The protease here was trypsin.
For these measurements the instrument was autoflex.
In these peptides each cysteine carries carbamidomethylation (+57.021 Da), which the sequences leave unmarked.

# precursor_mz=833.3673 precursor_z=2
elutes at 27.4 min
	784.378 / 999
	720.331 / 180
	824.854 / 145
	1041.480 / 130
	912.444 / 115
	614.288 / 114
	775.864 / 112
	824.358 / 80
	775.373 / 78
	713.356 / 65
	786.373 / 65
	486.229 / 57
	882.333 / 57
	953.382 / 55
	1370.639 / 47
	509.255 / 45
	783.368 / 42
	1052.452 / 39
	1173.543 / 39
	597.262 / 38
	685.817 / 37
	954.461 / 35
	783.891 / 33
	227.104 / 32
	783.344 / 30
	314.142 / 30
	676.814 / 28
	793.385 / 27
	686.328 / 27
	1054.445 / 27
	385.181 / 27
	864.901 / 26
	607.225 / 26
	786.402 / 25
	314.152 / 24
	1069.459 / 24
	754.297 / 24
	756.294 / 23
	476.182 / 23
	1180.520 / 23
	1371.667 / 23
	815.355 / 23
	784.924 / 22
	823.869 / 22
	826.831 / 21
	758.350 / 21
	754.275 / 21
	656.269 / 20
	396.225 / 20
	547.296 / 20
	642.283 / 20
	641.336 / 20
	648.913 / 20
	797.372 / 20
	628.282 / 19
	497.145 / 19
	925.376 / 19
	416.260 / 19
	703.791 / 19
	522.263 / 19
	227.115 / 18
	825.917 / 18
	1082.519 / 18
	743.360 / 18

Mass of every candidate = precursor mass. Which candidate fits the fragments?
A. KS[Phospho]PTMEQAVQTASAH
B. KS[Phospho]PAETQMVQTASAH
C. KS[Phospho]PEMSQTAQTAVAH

Candidate A: KS[Phospho]PTMEQAVQTASAH. b and y ions that find a matching peak: 15 for A, 11 for B and 3 for C.

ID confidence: very strong
Peak annotations: {"p-H3PO4^2+": 784.378, "y14-H3PO4^2+": 720.331, "p-NH3^2+": 824.854, "y10": 1041.480, "y9": 912.444, "y6": 614.288, "p-H2O^2+": 824.358, "y7": 713.356, "y5": 486.229, "b7": 882.333, "b8": 953.382, "y13": 1370.639, "b9": 1052.452, "y6-NH3": 597.262, "y13^2+": 685.817, "b9-H3PO4": 954.461, "y3": 314.142, "y13-H2O^2+": 676.814, "y4": 385.181, "b5-H2O": 607.225, "b4-H2O": 476.182, "b10": 1180.520, "b6": 754.275, "b4-H3PO4": 396.225, "y12-H2O^2+": 628.282, "internal S[Phospho]PTM": 497.145, "a8": 925.376, "y2": 227.115, "b10-H3PO4": 1082.519}